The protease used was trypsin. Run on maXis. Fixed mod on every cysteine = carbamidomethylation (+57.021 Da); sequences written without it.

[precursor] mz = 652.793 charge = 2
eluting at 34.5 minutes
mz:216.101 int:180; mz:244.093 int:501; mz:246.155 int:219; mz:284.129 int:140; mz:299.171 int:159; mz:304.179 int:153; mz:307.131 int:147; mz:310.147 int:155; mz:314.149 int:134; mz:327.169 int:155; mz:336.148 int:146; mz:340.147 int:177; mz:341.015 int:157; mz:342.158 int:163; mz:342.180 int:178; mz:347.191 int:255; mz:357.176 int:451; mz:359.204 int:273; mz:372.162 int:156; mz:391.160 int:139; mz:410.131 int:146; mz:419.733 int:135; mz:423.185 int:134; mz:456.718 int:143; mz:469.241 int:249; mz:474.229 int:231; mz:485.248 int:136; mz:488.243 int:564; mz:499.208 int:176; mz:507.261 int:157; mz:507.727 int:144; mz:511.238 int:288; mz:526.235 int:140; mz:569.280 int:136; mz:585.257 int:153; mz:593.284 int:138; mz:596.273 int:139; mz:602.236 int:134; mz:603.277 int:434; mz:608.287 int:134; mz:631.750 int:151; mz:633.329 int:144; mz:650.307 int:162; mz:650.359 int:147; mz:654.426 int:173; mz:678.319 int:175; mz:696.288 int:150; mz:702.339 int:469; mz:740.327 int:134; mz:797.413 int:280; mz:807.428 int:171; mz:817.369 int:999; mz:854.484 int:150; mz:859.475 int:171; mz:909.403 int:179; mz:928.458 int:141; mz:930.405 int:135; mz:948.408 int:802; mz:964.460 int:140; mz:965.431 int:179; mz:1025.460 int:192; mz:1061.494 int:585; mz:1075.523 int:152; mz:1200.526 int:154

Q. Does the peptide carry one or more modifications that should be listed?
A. No modification to report.

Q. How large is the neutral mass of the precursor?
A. 1303.571 Da, found by subtracting 1.00728 from the m/z and multiplying the difference by 2.

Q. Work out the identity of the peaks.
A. 359.204 -> y3 +PSR, 488.243 -> y4 +E, 603.277 -> y5 +D, 702.339 -> y6 +V, 817.369 -> y7 +D, 948.408 -> y8 +M, 1061.494 -> y9 +L, 244.093 -> b2 +NE, 357.176 -> b3 +L, 342.180 -> y3-17, 585.257 -> y5-18, 930.405 -> y8-18, 340.147 -> b3-17

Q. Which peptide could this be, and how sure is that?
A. {"NELMDVDEPSR": "99%"}

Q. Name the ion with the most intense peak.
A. At m/z 817.369 the ion is y7, which denotes the last 7 residues (DVDEPSR), charge 1+.

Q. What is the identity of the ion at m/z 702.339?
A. m/z 702.339 corresponds to y6, i.e. the last 6 residues (VDEPSR), charge 1+.